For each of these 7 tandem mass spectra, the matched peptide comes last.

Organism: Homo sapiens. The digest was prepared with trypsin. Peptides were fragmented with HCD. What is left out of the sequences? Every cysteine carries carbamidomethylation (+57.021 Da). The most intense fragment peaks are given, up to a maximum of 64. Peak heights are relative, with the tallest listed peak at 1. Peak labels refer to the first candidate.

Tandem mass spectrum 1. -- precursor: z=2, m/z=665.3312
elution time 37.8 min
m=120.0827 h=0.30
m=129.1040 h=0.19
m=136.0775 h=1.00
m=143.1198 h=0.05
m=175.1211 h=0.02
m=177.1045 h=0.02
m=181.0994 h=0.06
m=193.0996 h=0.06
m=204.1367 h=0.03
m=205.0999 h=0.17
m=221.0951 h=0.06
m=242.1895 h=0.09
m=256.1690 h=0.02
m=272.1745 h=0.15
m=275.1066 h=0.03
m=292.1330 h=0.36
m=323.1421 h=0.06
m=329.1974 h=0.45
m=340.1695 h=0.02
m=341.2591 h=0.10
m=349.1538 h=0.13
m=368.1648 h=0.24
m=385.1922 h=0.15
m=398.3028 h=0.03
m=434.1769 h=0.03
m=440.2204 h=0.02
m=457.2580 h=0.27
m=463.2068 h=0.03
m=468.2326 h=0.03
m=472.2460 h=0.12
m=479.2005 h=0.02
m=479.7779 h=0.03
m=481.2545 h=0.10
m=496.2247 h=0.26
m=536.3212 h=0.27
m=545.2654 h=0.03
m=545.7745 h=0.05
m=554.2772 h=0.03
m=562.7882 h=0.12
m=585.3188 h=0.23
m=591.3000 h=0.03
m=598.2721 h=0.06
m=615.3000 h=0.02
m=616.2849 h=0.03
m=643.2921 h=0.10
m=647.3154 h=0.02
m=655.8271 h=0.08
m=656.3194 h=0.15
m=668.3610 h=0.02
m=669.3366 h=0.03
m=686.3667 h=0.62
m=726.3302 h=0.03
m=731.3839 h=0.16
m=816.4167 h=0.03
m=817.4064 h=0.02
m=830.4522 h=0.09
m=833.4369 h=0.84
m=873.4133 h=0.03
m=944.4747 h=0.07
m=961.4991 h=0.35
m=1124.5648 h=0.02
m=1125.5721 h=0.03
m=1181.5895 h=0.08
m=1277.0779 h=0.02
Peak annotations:
120.08 → F immonium
136.08 → Y immonium
175.12 → y1
177.10 → a2
193.10 → int GY-CO
205.10 → b2
221.10 → int GY
272.17 → y2
292.13 → int YQ
329.20 → y3
340.17 → a3
349.15 → int GYQ
368.16 → b3
457.26 → y4
468.23 → a4
472.25 → y8-H2O++
479.20 → b4-NH3
481.25 → y8++
496.22 → b4
554.28 → y9-NH3++
562.79 → y9++
585.32 → y5
591.30 → y10++
615.30 → a5
643.29 → b5
655.83 → precursor-H2O++
656.32 → precursor-NH3++
668.36 → y6-H2O
669.34 → y6-NH3
686.37 → y6
726.33 → b6-H2O
816.42 → y7-NH3
833.44 → y7
944.47 → y8-NH3
961.50 → y8
1124.56 → y9
1125.57 → y9 13C
1181.59 → y10
Shortlist:
1) FGYQFTQQGPR with an M+1 precursor	0.90
Bond coverage: 10 of 10

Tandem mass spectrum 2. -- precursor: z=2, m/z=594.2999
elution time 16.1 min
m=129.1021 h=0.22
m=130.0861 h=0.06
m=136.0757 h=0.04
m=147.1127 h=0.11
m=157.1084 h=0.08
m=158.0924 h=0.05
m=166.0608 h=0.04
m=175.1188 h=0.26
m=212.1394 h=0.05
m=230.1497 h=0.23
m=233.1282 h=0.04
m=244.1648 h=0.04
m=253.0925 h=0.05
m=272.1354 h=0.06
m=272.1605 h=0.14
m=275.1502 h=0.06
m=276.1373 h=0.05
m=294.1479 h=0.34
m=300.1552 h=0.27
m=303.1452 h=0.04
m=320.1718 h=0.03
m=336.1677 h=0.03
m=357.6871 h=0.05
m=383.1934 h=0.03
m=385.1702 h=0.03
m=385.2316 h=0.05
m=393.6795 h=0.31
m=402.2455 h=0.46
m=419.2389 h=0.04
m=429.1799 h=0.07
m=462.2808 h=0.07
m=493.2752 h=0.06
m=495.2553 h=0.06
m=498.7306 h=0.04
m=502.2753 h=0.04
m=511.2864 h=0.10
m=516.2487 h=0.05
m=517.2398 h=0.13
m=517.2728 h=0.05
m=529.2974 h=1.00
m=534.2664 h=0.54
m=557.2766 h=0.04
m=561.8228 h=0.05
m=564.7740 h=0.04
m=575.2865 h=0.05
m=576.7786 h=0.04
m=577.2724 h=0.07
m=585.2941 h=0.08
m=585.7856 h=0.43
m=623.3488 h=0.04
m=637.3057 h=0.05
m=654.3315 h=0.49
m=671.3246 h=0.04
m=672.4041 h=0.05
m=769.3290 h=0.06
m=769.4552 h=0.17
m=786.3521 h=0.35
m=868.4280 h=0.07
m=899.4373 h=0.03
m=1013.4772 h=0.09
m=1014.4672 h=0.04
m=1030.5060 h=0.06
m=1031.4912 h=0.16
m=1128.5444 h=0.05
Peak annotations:
136.08 → Y immonium
157.11 → y1-H2O
158.09 → y1-NH3
175.12 → y1
253.09 → int DH
272.14 → y2-NH3
303.15 → b2-NH3
320.17 → b2
336.17 → b5++
385.17 → b6-NH3++
393.68 → b6++
402.25 → y3
419.24 → b3
498.73 → b8-NH3++
516.25 → y8++
517.24 → b4-NH3
517.27 → y4
534.27 → b4
585.29 → precursor-H2O++
585.79 → precursor-NH3++
637.31 → y5-NH3
654.33 → y5
671.32 → b5
769.33 → b6-NH3
786.35 → b6
868.43 → y7
899.44 → b7
1013.48 → b8
1014.47 → y8-NH3
1031.49 → y8
Shortlist:
1) RYVDHDLNR	0.99
Bond coverage: 8 of 8
Protein match: N-acyl-aromatic-L-amino acid amidohydrolase (carboxylate-forming) (ACY3, Q96HD9)

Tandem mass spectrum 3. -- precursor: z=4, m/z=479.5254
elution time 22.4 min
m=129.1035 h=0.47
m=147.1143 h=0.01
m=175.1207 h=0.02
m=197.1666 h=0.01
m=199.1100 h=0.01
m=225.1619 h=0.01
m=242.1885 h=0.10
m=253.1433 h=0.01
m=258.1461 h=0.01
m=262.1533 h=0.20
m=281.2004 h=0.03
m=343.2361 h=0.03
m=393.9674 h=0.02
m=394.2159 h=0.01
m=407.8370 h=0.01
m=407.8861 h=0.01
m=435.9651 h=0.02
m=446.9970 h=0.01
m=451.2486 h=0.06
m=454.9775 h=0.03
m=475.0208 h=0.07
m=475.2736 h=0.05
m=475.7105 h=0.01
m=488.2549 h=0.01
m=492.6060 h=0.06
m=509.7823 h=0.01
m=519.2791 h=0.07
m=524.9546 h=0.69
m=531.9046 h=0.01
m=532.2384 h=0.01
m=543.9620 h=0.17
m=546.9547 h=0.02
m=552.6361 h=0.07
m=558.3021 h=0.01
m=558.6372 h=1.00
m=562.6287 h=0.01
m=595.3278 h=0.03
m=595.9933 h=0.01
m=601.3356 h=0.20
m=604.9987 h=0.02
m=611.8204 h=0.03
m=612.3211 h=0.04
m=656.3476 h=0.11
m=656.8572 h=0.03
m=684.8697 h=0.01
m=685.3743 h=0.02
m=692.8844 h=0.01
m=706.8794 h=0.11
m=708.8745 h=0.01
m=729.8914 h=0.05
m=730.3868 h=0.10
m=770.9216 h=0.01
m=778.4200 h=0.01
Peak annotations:
175.12 → y1
199.11 → int TP
225.16 → b2-NH3
242.19 → b2
262.15 → y2
343.24 → b3
393.97 → y14++++
394.22 → y14++++ 13C
475.02 → precursor-H2O++++
475.27 → precursor-NH3++++
488.25 → y4
492.61 → y13+++
524.95 → y14+++
558.64 → y15+++
601.34 → y16+++
611.82 → y11++
612.32 → y11++ 13C
656.35 → y6
729.89 → y13-NH3++
778.42 → y14-NH3++
Shortlist:
1) LKTPPRPQGQRPAPESR	0.99
Bond coverage: 9 of 16
Protein match: E3 ubiquitin-protein ligase RNF5 (RNF5, Q99942)

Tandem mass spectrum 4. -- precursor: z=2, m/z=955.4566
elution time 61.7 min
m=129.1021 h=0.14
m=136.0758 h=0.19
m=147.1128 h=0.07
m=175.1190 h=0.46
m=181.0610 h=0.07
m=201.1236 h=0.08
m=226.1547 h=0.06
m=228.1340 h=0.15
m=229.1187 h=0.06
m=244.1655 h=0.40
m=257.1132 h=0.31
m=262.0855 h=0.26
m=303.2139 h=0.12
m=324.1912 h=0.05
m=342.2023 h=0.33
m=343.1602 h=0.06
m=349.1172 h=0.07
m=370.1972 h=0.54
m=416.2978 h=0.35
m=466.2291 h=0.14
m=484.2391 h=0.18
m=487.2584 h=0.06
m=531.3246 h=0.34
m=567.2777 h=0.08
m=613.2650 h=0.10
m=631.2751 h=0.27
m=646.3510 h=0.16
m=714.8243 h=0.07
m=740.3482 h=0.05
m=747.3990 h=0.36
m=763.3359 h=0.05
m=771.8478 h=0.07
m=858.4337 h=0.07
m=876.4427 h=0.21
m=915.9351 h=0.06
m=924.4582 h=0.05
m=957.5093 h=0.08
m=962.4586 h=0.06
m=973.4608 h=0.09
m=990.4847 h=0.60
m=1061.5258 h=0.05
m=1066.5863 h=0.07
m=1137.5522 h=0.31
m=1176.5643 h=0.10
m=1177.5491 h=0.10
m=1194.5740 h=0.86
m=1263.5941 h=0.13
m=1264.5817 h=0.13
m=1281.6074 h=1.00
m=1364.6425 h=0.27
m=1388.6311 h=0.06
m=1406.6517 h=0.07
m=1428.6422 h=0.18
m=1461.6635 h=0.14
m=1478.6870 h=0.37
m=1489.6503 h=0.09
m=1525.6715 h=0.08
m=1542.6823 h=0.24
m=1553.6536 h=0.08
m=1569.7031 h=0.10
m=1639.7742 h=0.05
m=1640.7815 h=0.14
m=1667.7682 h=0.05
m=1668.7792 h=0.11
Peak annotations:
175.12 → y1
201.12 → int DI-CO
228.13 → int IN
229.12 → int DI
303.21 → y2
343.16 → int DIN
416.30 → y3
531.32 → y4
646.35 → y5
747.40 → y6
858.43 → y7-H2O
876.44 → y7
973.46 → y8-NH3
990.48 → y8
1137.55 → y9
1176.56 → y10-H2O
1177.55 → y10-NH3
1194.57 → y10
1263.59 → y11-H2O
1264.58 → y11-NH3
1281.61 → y11
1639.77 → y14
Shortlist:
1) [Acetyl]-IDINMSGFNETDDLKR	0.90
Bond coverage: 12 of 15
Protein match: Plastin-3 (PLS3, P13797)

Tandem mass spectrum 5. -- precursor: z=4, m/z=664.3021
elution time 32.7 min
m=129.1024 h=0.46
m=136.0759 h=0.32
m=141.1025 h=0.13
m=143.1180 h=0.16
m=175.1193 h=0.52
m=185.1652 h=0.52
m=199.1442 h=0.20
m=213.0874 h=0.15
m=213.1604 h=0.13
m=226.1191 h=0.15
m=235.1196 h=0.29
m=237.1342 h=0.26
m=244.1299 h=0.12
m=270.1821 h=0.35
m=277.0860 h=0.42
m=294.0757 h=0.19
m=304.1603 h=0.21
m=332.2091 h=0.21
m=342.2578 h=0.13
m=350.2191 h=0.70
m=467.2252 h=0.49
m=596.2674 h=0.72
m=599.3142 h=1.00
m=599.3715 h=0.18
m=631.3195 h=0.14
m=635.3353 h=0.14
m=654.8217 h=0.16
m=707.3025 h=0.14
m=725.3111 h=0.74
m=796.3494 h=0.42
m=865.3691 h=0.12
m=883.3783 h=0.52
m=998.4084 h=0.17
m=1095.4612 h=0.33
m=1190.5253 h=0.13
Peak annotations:
136.08 → Y immonium
175.12 → y1
185.17 → a2
213.09 → int PD
213.16 → b2
235.12 → int HP
237.13 → int VH
244.13 → int DK
304.16 → y2
332.21 → b3-H2O
350.22 → b3
467.23 → y3
596.27 → y4
707.30 → y5-H2O
725.31 → y5
796.35 → y6
865.37 → y7-H2O
883.38 → y7
998.41 → y8
1095.46 → y9
Shortlist:
1) LVHPTDKYSNKDCPDSAEEYER with an M+1 precursor	0.90
Bond coverage: 11 of 21
Protein match: Cytoplasmic FMR1-interacting protein 1 (CYFIP1, Q7L576)

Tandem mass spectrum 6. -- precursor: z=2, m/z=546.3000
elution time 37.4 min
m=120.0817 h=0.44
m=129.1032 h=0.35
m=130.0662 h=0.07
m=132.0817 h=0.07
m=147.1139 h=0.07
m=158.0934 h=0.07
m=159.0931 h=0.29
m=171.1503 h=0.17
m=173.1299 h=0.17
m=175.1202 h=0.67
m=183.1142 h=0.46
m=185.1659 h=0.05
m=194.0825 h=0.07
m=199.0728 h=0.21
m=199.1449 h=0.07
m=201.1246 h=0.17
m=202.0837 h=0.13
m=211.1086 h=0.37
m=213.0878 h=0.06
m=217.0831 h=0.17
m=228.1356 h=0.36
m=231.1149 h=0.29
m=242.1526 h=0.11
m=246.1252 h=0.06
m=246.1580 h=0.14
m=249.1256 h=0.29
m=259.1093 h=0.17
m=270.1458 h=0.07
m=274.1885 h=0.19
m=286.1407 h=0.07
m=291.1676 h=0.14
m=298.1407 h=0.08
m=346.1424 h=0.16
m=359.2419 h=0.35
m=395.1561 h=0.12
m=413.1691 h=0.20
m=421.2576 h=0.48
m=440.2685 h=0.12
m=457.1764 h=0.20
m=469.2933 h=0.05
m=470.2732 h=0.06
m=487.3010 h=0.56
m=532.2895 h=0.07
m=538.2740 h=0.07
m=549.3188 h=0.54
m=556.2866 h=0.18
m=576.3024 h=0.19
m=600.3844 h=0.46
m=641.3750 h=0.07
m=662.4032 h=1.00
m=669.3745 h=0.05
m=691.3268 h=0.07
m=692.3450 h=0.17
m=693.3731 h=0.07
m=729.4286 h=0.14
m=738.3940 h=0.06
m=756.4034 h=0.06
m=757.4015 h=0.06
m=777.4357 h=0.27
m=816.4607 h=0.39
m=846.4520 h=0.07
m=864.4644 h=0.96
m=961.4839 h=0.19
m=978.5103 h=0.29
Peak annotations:
120.08 → F immonium
158.09 → y1-NH3
175.12 → y1
202.08 → int NS
211.11 → b2-NH3
228.14 → b2
242.15 → int LQ
274.19 → y2
298.14 → b3-NH3
413.17 → b4-NH3
421.26 → y3
532.29 → y4-NH3
549.32 → y4
662.40 → y5
777.44 → y6
846.45 → y7-H2O
864.46 → y7
961.48 → y8-NH3
978.51 → y8
Shortlist:
1) LNSDLQFVR	0.99
Bond coverage: 8 of 8
Protein match: Putative uncharacterized protein C1orf220 (C1orf220, Q5T0J3)

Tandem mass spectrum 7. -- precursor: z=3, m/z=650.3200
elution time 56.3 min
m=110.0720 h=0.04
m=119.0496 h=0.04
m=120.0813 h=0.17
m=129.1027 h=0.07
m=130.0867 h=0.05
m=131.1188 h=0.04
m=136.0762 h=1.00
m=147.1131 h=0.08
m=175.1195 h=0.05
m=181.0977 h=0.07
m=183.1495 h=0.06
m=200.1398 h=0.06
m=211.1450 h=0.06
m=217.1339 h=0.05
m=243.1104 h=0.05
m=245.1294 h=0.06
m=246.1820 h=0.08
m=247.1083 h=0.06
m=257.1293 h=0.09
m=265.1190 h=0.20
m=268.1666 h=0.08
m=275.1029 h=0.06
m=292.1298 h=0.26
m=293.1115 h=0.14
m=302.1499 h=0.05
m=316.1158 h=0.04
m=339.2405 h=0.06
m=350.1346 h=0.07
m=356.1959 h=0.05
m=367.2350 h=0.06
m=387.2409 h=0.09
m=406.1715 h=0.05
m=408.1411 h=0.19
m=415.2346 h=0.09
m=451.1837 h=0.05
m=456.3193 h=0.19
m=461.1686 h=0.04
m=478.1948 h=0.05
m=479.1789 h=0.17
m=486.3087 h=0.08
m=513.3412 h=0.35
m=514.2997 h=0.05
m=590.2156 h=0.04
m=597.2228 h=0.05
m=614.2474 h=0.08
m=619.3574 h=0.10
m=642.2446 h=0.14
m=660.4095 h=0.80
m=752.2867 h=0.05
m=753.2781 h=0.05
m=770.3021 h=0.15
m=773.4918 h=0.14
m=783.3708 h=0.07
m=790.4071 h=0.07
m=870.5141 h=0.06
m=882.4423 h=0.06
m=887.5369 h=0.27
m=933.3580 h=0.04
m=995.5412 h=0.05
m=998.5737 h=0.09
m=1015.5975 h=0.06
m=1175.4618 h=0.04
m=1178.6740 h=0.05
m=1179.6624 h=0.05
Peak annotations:
120.08 → F immonium
129.10 → y1-H2O
130.09 → y1-NH3
136.08 → Y immonium
147.11 → y1
183.15 → int PL-CO
211.15 → int PL
243.11 → int QN
246.18 → y2
265.12 → a2
268.17 → int GPL
275.10 → b2-H2O
292.13 → int YQ
293.11 → b2
302.15 → int FGP
316.12 → int EDA
350.13 → int DAY
356.20 → int QNI
367.24 → int GPLV
406.17 → int YQN
408.14 → b3
415.23 → int IFGP
451.18 → a4
456.32 → y4
461.17 → b4-H2O
478.19 → int DAYQ
479.18 → b4
513.34 → y5
614.25 → a5
642.24 → b5
660.41 → y6
752.29 → b6-H2O
753.28 → b6-NH3
770.30 → b6
773.49 → y7
870.51 → y8-NH3
887.54 → y8
933.36 → b7
998.57 → y9-NH3
1015.60 → y9
1175.46 → b9
Shortlist:
1) YEDAYQYQNIFGPLVK with an M+1 precursor	0.90
Bond coverage: 13 of 15
Protein match: Regulator of nonsense transcripts 1 (UPF1, Q92900)